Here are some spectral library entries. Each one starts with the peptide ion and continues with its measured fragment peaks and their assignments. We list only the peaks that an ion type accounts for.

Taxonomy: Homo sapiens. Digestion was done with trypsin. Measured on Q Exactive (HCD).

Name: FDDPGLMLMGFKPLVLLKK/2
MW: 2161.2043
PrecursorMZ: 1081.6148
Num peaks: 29
120.081 356 F immonium
129.102 999 y1-18
147.113 187 y1
155.082 300 internal-PG
211.144 162 internal-PL
242.187 213 internal-LK
245.132 92 internal-LM
268.165 540 internal-PGL
270.108 195 internal-DPG
275.207 454 y2
310.211 305 internal-PLV
378.128 303 b3
388.290 199 y3
399.205 234 internal-PGLM
423.295 288 internal-PLVL
501.374 185 y4
512.289 250 internal-PGLML
532.205 181 b5
536.382 149 internal-PLVLL
645.290 339 b6
664.470 250 internal-PLVLLK
776.321 305 b7
810.583 455 y7
889.408 227 b8
893.046 436 y16^2+
938.676 141 y8
1142.763 435 y10
1273.799 529 y11
1386.896 303 y12
Certainty: 99%

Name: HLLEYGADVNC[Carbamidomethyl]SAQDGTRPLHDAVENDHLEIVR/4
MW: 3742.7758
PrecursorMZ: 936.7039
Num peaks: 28
110.072 676 H immonium
136.076 135 Y immonium
175.119 156 y1
223.155 694 a2
244.093 84 internal-QD
251.150 999 b2
346.223 348 b3-18
364.233 125 b3
383.732 89 y6^2+
387.271 83 y3
407.153 85 internal-YGAD
493.277 218 b4
629.396 100 y5
656.338 122 b5
766.455 251 y6
899.424 211 b8
995.514 85 y8
998.484 84 b9
1036.037 164 y18^2+
1084.503 85 y29^3+
1124.560 123 y9
1165.210 90 y31^3+
1193.079 99 y21^2+
1236.606 84 y22^2+
1294.653 77 y11
1373.641 79 y24^2+
1374.152 161 y24^2+ iso1
1375.115 80 b25^2+
Certainty: 99%

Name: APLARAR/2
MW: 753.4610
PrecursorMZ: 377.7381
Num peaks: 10
141.102 526 a2
157.134 12 internal-LA-28
169.097 205 b2
175.119 12 y1
185.127 152 internal-LA
293.693 128 y5^2+
342.219 288 y6^2+
353.217 203 b4
586.379 999 y5
683.431 36 y6
Certainty: 90%